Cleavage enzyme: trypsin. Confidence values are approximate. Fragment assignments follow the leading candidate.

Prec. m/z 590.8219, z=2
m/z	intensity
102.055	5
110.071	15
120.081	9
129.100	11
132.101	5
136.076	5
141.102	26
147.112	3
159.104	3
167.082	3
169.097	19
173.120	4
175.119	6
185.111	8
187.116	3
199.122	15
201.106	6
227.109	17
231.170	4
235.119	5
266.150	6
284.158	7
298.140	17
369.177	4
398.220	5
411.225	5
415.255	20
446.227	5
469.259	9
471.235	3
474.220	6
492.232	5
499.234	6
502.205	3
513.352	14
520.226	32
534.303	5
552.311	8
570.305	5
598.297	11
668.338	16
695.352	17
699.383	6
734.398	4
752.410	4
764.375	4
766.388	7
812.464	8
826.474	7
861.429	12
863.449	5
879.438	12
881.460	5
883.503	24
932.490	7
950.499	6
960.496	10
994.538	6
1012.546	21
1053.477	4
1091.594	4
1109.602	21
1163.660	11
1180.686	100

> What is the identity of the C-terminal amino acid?
It is leucine or isoleucine (L/I).

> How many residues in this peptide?
Its length is 11 residues.

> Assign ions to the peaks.
y1+ +L = 132.101 | y2+ +V = 231.170 | y4+ +PS = 415.255 | y5+ +H = 552.311 | y6+ +F = 699.383 | y7+ +L = 812.464 | y8+ +A = 883.503 | y9+ +E = 1012.546 | y10+ +P = 1109.602 | b2+ +AP = 169.097 | b3+ +E = 298.140 | b4+ +A = 369.177 | b7+ +LFH = 766.388 | b8+ +P = 863.449 | y5-H2O+ = 534.303 | y9-H2O+ = 994.538 | y10-H2O+ = 1091.594 | a2+ = 141.102 | int PSV-H2O = 266.150 | int PSV = 284.158 | int LFH = 398.220 | int PEAL = 411.225 | int ALFH = 469.259 | int PEALFH = 695.352 | imm(E) = 102.055 | imm(H) = 110.071 | imm(F) = 120.081

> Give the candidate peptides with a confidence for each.
1) APEALFHPSVL	0.99

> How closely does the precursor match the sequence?
The deviation from the calculated m/z of 590.8217 is +0.4 ppm.